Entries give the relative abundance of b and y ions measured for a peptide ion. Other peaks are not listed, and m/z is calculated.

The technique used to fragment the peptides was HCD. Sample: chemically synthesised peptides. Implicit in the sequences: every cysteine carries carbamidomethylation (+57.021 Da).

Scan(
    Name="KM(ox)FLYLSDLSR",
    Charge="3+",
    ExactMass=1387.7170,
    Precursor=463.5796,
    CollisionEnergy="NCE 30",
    mz=np.array([175.12,188.12,245.63,262.15,276.14,289.15,345.69,350.18,375.24,423.21,427.22,450.24,490.26,536.29,577.29,690.38,699.35,812.44,853.44,1014.50]),
    height=np.array([0.06,0.01,0.01,0.12,0.02,0.04,0.02,0.01,0.35,0.05,0.01,0.01,0.32,0.28,1.00,0.19,0.52,0.06,0.02,0.02]),
    label=["y1","y3^2","y4^2","y2","b2","y5^2","y6^2","b5^2","y3","b3","y7^2","b7^2","y4","b4","y5","y6","b5","b6","y7","b8"]
)

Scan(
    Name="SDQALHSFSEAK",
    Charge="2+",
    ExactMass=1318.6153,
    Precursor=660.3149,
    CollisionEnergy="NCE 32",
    mz=np.array([147.11,203.07,218.15,331.12,347.19,370.17,402.16,434.22,459.74,495.26,515.25,551.74,559.29,581.29,616.80,652.30,668.33,739.34,805.38,886.41,918.47,973.44,989.51,1102.48,1117.56,1173.52]),
    height=np.array([0.43,0.23,0.76,0.56,0.06,0.01,0.72,0.19,0.08,0.09,0.15,0.01,0.18,0.21,0.09,0.31,0.71,0.15,1.00,0.09,0.44,0.08,0.34,0.24,0.05,0.13]),
    label=["y1","b2","y2","b3","y3","b7^2","b4","y4","y8^2","y9^2","b5","b10^2","y10^2","y5","y11^2","b6","y6","b7","y7","b8","y8","b9","y9","b10","y10","b11"]
)

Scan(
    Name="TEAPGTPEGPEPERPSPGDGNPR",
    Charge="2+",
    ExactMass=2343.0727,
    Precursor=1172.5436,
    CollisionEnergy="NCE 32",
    mz=np.array([175.12,231.10,272.17,443.24,557.26,558.26,639.81,712.34,752.86,781.37,894.42,896.42,1021.98,1052.52,1057.50,1066.47,1278.62,1292.56,1448.67,1545.72,1901.85]),
    height=np.array([0.04,0.03,0.09,1.00,0.04,0.02,0.08,0.04,0.02,0.47,0.07,0.10,0.10,0.04,0.31,0.03,0.07,0.03,0.03,0.04,0.26]),
    label=["y1","b2","y2","y4","b6","y5","y12^2","y7","y14^2","y15^2","y17^2","y9","y20^2","y10","y21^2","b11","y12","b13","b14","b15","b19"]
)

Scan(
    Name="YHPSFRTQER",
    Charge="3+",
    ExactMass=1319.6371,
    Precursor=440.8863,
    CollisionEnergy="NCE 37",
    mz=np.array([175.12,301.13,304.16,345.19,418.72,432.22,445.22,462.24,510.76,533.27,579.29,689.37,889.43]),
    height=np.array([0.28,0.43,0.02,0.02,0.04,0.02,0.01,0.08,1.00,0.11,0.03,0.02,0.02]),
    label=["y1","b2","y2","y5^2","y6^2","y3","b7^2","y7^2","y8^2","y4","y9^2","y5","b7"]
)

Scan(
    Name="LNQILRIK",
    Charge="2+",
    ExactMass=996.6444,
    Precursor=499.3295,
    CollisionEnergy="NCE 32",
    mz=np.array([147.11,228.13,260.20,321.74,356.19,369.73,385.77,416.30,426.28,442.79,469.28,529.38,642.47,738.46,770.52,851.55,884.57]),
    height=np.array([0.12,0.37,0.08,0.01,0.32,0.06,0.13,0.25,0.03,0.56,0.06,0.80,0.86,0.15,1.00,0.07,0.39]),
    label=["y1","b2","y2","y5^2","b3","b6^2","y6^2","y3","b7^2","y7^2","b4","y4","y5","b6","y6","b7","y7"]
)